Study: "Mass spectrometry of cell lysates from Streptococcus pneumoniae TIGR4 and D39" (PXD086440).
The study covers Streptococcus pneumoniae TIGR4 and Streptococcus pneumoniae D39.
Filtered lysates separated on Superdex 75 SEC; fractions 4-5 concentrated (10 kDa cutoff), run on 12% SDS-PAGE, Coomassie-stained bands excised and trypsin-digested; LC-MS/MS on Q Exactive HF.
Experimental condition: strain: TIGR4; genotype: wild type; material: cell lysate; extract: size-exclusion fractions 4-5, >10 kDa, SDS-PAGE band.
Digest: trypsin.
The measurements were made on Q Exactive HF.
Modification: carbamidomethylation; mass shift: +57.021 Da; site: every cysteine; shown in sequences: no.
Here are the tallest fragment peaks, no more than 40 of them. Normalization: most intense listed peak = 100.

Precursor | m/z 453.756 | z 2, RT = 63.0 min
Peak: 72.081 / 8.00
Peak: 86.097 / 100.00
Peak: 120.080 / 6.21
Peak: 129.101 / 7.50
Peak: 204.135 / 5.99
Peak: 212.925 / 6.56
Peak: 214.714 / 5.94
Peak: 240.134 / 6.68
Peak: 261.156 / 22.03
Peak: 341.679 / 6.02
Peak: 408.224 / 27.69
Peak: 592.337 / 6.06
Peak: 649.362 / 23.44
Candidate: GSLGAIFGGK (very strong, 99%)
PTMs: none | Elemental formula: C41H67N11O12 | Monoisotopic mass: 905.4971 Da | Explained intensity: 89% | Bond coverage: 5 of 9 | Protein's organism: Streptococcus pneumoniae | Neutral mass: 905.497 Da | Residues whose order the peaks leave open: G1-L3, A5-I6, G9-K10
Peak annotations: y2 = 204.135, y3 = 261.156, y4 = 408.224, y6 = 592.337, y7 = 649.362, y1-H2O = 129.101, b3-H2O = 240.134, Imm-L/I = 86.097, Imm-F = 120.080